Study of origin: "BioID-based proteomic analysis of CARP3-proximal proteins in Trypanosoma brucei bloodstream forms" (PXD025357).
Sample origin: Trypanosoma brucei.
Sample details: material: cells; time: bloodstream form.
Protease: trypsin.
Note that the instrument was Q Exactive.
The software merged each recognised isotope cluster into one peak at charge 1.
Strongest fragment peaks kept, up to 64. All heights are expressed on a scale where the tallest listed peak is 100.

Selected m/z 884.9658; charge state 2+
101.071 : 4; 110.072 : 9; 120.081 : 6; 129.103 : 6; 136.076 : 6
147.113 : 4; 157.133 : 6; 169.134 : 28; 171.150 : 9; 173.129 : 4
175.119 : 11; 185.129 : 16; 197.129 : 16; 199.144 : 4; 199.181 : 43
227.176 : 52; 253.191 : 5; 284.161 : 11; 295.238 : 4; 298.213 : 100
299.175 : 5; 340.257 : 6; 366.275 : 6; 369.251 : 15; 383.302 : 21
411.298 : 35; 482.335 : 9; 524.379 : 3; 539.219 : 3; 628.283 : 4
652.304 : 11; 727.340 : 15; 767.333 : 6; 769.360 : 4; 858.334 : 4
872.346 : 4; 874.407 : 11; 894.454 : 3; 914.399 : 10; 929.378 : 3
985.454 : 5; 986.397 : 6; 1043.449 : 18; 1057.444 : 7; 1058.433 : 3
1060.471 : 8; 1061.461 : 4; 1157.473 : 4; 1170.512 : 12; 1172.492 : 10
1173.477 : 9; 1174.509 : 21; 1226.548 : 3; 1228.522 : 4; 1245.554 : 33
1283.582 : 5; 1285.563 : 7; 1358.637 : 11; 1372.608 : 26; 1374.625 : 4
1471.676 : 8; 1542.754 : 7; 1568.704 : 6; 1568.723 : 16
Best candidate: LIALLANGEFHSGEQLG
Confidence: confident
Mods: none; Precursor error: +0.8 ppm; Matched intensity: 58%; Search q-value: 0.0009; Protein: Bifunctional ligase/repressor BirA (birA, P06709); Species: Escherichia coli; Termini: one end was not made by the enzyme
Peaks accounted for: y7 = 727.340, y8 = 874.407, y10 = 1060.471, y11 = 1174.509, y12 = 1245.554, y13 = 1358.637, y15 = 1542.754, b2 = 227.176, b3 = 298.213, b4 = 411.298, b5 = 524.379, y10-NH3 = 1043.449, y12-NH3 = 1228.522, a2 = 199.181, a4 = 383.302, int. IA-CO = 157.133, int. IA = 185.129, int. ALLA = 369.251, imm Q = 101.071, imm H = 110.072, imm F = 120.081